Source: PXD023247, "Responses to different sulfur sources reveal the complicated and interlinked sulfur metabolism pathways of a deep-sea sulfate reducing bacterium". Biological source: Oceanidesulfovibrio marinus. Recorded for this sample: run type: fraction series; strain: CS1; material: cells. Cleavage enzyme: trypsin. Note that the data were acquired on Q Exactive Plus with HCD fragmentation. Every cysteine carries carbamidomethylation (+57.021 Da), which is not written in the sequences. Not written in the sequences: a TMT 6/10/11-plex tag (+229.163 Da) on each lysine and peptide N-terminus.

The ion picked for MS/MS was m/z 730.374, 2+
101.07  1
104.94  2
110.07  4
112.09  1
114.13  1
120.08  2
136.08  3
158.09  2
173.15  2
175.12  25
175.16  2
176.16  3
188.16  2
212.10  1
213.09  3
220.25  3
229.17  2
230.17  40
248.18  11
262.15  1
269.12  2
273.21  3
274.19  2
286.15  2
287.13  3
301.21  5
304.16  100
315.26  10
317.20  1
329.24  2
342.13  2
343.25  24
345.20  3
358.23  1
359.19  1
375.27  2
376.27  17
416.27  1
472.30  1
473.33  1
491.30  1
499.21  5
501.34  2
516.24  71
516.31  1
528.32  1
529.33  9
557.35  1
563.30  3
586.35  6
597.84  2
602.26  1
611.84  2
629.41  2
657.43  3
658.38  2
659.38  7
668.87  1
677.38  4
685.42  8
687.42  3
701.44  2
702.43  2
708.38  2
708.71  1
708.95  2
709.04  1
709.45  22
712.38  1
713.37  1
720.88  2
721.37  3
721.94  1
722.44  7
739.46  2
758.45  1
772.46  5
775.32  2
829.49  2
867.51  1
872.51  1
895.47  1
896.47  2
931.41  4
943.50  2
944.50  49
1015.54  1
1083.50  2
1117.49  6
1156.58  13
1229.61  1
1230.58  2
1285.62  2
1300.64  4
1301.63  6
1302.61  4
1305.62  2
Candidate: LWGVSGDPDER, probability 0.99
Modifications: only the fixed ones | Elemental formula: C61[13C]4H99N16[15N]O21 | Calculated mass: 1458.7306 Da | Explained intensity: 67% | Cleavages seen: 8 of 10 | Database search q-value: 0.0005
Ions assigned:
| m/z | ion |
|---|---|
| 175.12 | y1 |
| 304.16 | y2 |
| 516.24 | y4 |
| 775.32 | y7 |
| 931.41 | y9 |
| 1117.49 | y10 |
| 343.25 | b1 |
| 529.33 | b2 |
| 586.35 | b3 |
| 685.42 | b4 |
| 772.46 | b5 |
| 944.50 | b7 |
| 1156.58 | b9 |
| 1285.62 | b10 |
| 158.09 | y1-NH3 |
| 286.15 | y2-H2O |
| 287.13 | y2-NH3 |
| 499.21 | y4-NH3 |
| 315.26 | a1 |
| 501.34 | a2 |
| 657.43 | a4 |
| 721.37 | precursor-H2O++ |
| 213.09 | internal-DP |
| 342.13 | internal-PDE |
| 112.09 | imm. R-NH3 |
| 230.17 | intact tag |